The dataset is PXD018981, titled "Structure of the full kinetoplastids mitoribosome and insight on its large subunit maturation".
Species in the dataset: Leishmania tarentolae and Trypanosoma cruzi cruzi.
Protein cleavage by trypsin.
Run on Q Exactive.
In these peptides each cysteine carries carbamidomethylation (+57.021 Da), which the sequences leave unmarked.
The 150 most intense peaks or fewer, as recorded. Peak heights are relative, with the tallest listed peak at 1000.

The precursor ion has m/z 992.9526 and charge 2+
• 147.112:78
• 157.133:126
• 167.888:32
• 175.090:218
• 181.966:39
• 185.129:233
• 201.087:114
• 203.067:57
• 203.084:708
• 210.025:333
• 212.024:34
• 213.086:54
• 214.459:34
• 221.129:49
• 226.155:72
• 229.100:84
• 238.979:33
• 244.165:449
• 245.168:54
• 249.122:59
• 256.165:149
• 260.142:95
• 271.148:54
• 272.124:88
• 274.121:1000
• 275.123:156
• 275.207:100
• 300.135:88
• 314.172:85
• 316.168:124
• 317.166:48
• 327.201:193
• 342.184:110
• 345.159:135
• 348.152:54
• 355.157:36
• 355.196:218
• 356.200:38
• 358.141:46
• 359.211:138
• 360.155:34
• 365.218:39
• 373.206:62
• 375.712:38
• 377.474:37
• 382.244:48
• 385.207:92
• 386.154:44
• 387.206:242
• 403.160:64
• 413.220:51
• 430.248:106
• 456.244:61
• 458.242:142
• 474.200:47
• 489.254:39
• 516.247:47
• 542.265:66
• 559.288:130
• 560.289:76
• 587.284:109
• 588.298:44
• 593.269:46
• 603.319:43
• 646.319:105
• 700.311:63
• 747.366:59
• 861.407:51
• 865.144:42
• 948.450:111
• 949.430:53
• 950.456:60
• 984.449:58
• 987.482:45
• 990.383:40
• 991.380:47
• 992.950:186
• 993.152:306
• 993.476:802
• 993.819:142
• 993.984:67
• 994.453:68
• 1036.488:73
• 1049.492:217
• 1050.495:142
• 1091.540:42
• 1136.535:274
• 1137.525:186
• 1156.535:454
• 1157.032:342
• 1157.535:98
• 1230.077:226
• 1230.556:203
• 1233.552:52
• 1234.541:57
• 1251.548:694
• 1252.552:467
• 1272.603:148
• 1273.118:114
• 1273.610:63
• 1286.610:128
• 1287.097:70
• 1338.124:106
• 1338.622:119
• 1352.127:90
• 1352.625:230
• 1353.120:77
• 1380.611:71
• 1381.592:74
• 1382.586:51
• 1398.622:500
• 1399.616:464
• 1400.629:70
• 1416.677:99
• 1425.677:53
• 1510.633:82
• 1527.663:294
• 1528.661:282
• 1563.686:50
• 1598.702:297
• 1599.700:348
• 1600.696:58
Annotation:
147.112  y1 +K
244.165  y2 +P
373.206  y3 +E
559.288  y4 +W
646.319  y5 +S
747.366  y6 +T
861.407  y7 +N
948.450  y8 +S
1049.492  y9 +T
1251.548  y11 +N[+0.9840]S
1398.622  y12 +F
1527.663  y13 +E
1598.702  y14 +A
203.084  b2 +AM
274.121  b3 +A
387.206  b4 +L
458.242  b5 +A
587.284  b6 +E
226.155  y2-H2O
355.196  y3-H2O
542.265  y4-NH3
516.247  y9-H2O++
1380.611  y12-H2O
1381.592  y12-NH3
1510.633  y13-NH3
175.090  a2
359.211  a4
430.248  a5
992.950  precursor++
157.133  int. AL-CO
185.129  int. AL
201.087  int. AE
203.067  int. N[+0.9840]S
256.165  int. ALA
314.172  int. LAE
316.168  int. MAL
348.152  int. AEF
385.207  int. ALAE
403.160  int. SWE
245.168  y2 iso1
275.123  b3 iso1
356.200  y3-H2O iso1
560.289  y4 iso1
1050.495  y9 iso1
1252.552  y11 iso1
1382.586  y12-NH3 iso1
1399.616  y12 iso1
1400.629  y12 iso2
1528.661  y13 iso1
1599.700  y14 iso1
1600.696  y14 iso2
Ranking:
- AMALAEFN[+0.9840]STSNTSWEPK (99%)
Mods: deamidation on N8
Elemental formula: C86H129N21O31S
Intensity explained: 57%
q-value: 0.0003
Order taken from the database: A1-M2, N8-S9